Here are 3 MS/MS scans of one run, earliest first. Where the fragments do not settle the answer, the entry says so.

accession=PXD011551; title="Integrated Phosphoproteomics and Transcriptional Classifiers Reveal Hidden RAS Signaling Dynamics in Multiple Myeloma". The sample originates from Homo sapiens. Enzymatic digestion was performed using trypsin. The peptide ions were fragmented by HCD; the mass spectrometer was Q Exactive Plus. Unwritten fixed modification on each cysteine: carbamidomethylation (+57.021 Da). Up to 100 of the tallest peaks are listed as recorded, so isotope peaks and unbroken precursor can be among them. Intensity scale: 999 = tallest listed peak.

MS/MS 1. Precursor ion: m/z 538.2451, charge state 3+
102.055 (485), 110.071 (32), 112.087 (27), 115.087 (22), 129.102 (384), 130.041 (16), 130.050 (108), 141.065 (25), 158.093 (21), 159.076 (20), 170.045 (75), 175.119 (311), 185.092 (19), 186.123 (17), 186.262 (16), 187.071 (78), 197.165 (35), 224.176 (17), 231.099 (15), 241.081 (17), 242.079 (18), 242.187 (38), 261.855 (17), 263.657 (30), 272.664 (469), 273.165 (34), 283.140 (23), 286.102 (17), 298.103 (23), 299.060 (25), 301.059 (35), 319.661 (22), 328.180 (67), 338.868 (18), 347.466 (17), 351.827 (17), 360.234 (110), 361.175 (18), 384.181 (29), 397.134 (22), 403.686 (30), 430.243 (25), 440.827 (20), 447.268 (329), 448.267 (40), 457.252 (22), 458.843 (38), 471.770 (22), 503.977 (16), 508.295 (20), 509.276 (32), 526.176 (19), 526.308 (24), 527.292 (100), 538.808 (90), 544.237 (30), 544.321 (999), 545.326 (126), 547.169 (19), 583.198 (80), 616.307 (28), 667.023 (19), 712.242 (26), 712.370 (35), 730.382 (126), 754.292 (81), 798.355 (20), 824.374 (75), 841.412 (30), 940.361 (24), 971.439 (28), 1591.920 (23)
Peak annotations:
m/z 175.119: y1 +R
m/z 360.234: y3 +GK
m/z 447.268: y4 +S
m/z 544.321: y5 +P
m/z 272.664: y5²⁺
m/z 730.382: y7 +GE
m/z 242.187: b2 +KL
m/z 940.361: b8
m/z 158.093: y1-NH3
m/z 430.243: y4-NH3
m/z 526.308: y5-H2O
m/z 263.657: y5-H2O²⁺
m/z 328.180: y6-H2O²⁺
m/z 712.370: y7-H2O
m/z 841.412: y8-H2O
m/z 224.176: b2-H2O
m/z 971.439: b9-H3PO4
m/z 159.076: EG-CO internal
m/z 185.092: PS internal
m/z 186.123: GK internal
m/z 187.071: EG internal
m/z 102.055: immonium E
m/z 112.087: immonium R-NH3
m/z 273.165: y5²⁺ isotope
m/z 448.267: y4 isotope
m/z 545.326: y5 isotope
Candidate: KLTS(+79.97)DEEGEPSGKR [toss-up]; or KLT(+79.97)SDEEGEPSGKR [toss-up]
Protein's organism: Homo sapiens

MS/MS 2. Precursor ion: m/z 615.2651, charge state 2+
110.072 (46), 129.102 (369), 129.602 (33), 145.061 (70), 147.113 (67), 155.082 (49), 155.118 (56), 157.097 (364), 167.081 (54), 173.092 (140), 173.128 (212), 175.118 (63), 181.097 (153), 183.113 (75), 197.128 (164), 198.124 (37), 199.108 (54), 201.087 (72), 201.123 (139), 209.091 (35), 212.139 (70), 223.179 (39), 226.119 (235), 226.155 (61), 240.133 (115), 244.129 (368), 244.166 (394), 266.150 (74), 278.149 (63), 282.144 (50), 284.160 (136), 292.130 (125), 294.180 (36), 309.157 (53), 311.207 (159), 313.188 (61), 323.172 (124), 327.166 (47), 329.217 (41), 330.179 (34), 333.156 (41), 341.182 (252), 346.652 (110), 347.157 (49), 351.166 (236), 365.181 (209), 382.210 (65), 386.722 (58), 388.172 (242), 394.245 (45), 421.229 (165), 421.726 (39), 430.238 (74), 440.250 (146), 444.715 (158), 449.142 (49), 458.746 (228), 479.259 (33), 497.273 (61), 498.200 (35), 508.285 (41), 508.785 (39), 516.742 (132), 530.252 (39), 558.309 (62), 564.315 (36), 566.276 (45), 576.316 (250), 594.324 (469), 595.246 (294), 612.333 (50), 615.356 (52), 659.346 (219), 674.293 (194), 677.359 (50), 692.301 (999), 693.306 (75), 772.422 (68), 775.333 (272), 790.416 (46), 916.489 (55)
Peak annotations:
m/z 147.113: y1 +K
m/z 244.166: y2 +P
m/z 498.200: y4 +SS(+79.97)
m/z 595.246: y5 +P
m/z 692.301: y6 +P
m/z 346.652: y6²⁺
m/z 157.097: b2 +VG
m/z 244.129: b3 +S
m/z 226.155: y2-H2O
m/z 313.188: y3-H3PO4
m/z 497.273: y5-H3PO4
m/z 594.324: y6-H3PO4
m/z 674.293: y6-H2O
m/z 775.333: y7-H3PO4
m/z 388.172: y7-H3PO4²⁺
m/z 444.715: y8-H3PO4²⁺
m/z 516.742: y10-H3PO4²⁺
m/z 226.119: b3-H2O
m/z 440.250: b5-H3PO4
m/z 129.102: a2
m/z 566.276: parent-H3PO4²⁺
m/z 145.061: GS internal
m/z 173.128: SL-CO internal
m/z 183.113: SL-H2O internal
m/z 201.123: SL internal
m/z 282.144: PPS internal
m/z 449.142: PPSS(+79.97) internal
m/z 347.157: y6²⁺ isotope
m/z 693.306: y6 isotope
Candidate: VGSLT(+79.97)PPSS(+79.97)PK [very likely]
Chemical formula: C47H82N12O22P2; Calculated monoisotopic mass: 1228.5142 Da; Backbone bonds with an ion: 7 of 10; Protein's organism: Homo sapiens; Order not shown by the fragments: V1-G2, L4-T5, S8-S9

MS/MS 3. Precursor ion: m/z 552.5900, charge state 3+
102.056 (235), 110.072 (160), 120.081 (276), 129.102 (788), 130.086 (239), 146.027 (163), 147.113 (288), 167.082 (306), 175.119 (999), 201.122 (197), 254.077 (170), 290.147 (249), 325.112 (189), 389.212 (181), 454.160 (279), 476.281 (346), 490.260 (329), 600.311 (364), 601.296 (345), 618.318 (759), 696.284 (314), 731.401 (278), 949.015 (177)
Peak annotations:
m/z 175.119: y1 +R
m/z 290.147: y2 +D
m/z 389.212: y3 +V
m/z 490.260: y4 +T
m/z 618.318: y5 +Q
m/z 731.401: y6 +I
m/z 600.311: y5-H2O
m/z 601.296: y5-NH3
m/z 201.122: TV internal
m/z 102.056: immonium E
Candidate: LES(+79.97)SEGEIIQTVDR [toss-up]; or LESS(+79.97)EGEIIQTVDR [toss-up]
Protein's organism: Homo sapiens